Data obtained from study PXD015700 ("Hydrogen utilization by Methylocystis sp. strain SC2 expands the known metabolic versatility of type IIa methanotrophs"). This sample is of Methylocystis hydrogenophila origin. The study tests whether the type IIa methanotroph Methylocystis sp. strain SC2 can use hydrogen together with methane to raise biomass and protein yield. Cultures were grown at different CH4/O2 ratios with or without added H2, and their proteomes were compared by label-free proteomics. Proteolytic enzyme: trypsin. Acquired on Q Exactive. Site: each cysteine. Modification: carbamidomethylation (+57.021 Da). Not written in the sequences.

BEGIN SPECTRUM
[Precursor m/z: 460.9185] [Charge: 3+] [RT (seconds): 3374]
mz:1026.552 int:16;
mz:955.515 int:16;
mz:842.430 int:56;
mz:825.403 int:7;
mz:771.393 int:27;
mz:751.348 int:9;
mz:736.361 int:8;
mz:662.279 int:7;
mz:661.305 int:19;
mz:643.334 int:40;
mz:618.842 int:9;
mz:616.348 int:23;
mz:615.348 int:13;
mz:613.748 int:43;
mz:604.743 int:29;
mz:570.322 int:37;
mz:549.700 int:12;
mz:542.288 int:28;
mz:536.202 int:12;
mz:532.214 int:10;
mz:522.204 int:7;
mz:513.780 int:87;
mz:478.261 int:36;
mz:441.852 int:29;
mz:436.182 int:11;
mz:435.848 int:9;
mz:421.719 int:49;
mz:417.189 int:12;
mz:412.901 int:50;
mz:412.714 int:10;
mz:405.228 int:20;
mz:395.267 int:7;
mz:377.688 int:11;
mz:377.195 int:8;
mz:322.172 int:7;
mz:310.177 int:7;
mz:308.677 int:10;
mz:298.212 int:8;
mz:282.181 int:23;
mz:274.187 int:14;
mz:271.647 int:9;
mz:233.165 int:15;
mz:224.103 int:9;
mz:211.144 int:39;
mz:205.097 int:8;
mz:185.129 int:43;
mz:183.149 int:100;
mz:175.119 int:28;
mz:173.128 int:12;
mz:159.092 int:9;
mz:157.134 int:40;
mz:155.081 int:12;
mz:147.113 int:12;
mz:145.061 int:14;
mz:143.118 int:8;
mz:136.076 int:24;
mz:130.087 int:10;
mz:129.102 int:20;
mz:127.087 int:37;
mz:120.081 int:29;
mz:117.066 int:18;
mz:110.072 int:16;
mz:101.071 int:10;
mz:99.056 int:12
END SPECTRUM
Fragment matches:
y1: 175.119
y2: 274.187
y3: 405.228
y4: 542.288
y4++: 271.647
y5: 643.334
y5++: 322.172
y6: 771.393
y7: 842.430
y7++: 421.719
y8: 955.515
y8++: 478.261
y9: 1026.552
y9++: 513.780
y10++: 570.322
y11++: 618.842
y11+++: 412.901
b2: 145.061
y6-H2O++: 377.195
y6-NH3++: 377.688
y7-NH3: 825.403
y7-H2O++: 412.714
b3-H2O: 224.103
a2: 117.066
int LA-CO: 157.134
int PL-CO: 183.149
int LA: 185.129
int PL: 211.144
int PLA: 282.181
int LAL: 298.212
int PLAL: 395.267
immonium Q: 101.071
immonium H: 110.072
Candidate: GSPLALAQTHMVR (confidence 0.99)
Modifications: none; Chemical formula: C59H101N19O17S; Precursor error: -0.5 ppm; Bonds covered: 11 of 12; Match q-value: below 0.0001; Neutral mass: 1379.734 Da; Order taken from the database: G1-S2